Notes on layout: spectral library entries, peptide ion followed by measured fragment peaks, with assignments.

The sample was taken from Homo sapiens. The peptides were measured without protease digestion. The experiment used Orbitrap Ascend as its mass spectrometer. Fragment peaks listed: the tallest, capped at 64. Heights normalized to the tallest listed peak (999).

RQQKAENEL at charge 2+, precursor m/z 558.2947
127.705 10
135.028 17
184.599 12
197.128 10
226.082 14
233.104 12
237.713 11
238.861 11
243.135 12 y2-H2O
244.094 13
291.792 10
325.884 12
357.177 15 y3-H2O
371.204 26 b6++
375.190 14 y3
411.197 13
413.227 23 b3
430.252 12
493.243 28
536.779 30
541.319 26 b4
549.289 41 precursor-H2O++
549.781 38 precursor-NH3++
561.777 14
592.273 17
612.357 20 b5
741.406 52 b6
855.455 21 b7
967.460 80 b8-NH3
1002.499 72
1115.583 999 precursor
Estimated probability: 99%

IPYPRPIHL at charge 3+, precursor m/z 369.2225
110.071 258 imm(H)
111.044 114
123.081 101
125.060 88
133.086 399
135.081 69
137.060 80
139.075 80
149.045 680
155.071 159
173.081 115
177.113 78
179.107 77
181.086 111
189.091 66
193.086 69
199.097 57
205.087 57
207.102 58
207.114 57
217.107 69
233.129 464
239.150 171
261.125 73
269.160 74 y2
271.144 208
281.051 603
287.129 108
287.165 59
291.123 75
291.160 60
297.149 75
299.062 149
305.139 125
315.123 91
315.159 148
323.149 85
327.078 339
327.203 46
333.134 189
333.170 203
351.085 47
351.145 137
351.180 109
366.730 100 y6++
386.185 64
399.752 33
431.241 35
448.262 87 y7++
479.299 34 y4
496.290 38
561.191 57
573.363 60
601.358 84 int. PRPIH
605.216 59
619.369 103
627.361 59 b5
696.418 126 a6
724.418 225 b6
732.453 999 y6
764.421 31
833.479 143
895.517 208 y7
992.567 288 y8
Estimated probability: 99%

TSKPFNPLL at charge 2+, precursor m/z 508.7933
110.071 42
120.081 246 imm(F)
129.102 88
132.102 34 y1
161.092 38 a2
166.086 237
169.134 68
173.129 32
183.149 107
188.071 98
189.087 29 b2
197.129 47
201.087 27
205.097 33
211.144 46
221.092 33
225.099 95
231.170 30
245.186 32 y2
262.118 73
265.155 28
296.136 50
327.156 29
342.239 58 y3
359.172 57 int. PFN
362.207 43
362.693 28
372.706 27
376.690 108
402.177 120
450.273 43
557.303 26
584.319 42
627.327 48
640.308 93
655.320 420
657.386 28
658.313 186
675.346 999 b6
684.406 27
698.459 47
701.410 26
752.375 38
752.515 43
755.370 68 b7-NH3
756.462 49
769.495 97
772.398 349 b7
784.434 32
785.434 233
797.490 35
813.481 33
822.517 27
823.447 52
823.587 78
828.499 55 y7
851.441 226
851.585 59
857.482 83
885.492 50
914.536 27
928.562 35
1015.598 135
1016.660 62
Estimated probability: 98%